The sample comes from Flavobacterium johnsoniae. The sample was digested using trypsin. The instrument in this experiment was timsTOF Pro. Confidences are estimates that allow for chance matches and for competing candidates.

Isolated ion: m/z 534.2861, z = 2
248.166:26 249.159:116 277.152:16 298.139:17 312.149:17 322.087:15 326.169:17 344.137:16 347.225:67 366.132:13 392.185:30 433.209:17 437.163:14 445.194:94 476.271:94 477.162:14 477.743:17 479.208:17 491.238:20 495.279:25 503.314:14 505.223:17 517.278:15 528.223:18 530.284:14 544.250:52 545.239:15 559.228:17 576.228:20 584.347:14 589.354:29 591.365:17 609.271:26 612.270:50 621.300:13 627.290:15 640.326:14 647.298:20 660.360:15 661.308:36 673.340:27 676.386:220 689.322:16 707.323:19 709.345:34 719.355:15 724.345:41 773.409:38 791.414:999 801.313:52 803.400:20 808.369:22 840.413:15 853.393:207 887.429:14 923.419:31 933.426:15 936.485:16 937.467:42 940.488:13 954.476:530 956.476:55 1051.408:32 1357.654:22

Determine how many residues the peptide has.
A total of 9 residues.

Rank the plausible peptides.
- IYDSLEVTK 99%

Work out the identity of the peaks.
y7 = 791.414, y8 = 954.476, y6 = 676.386, a2 = 249.159, internal-DSLE = 445.194, y4 = 476.271, y3 = 347.225, y7-H2O = 773.409, b3 = 392.185, y5 = 589.354, y8^2+ = 477.743, b4 = 479.208, b2 = 277.152

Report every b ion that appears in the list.
b2, b3 and b4.

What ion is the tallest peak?
At m/z 791.414 the ion is y7, which denotes the last 7 residues (DSLEVTK), charge 1+.

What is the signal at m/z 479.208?
Assignment for m/z 479.208: b4, i.e. the first 4 residues (IYDS), charge 1+.

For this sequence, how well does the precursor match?
The computed m/z is 534.2846; the error is therefore +2.8 ppm.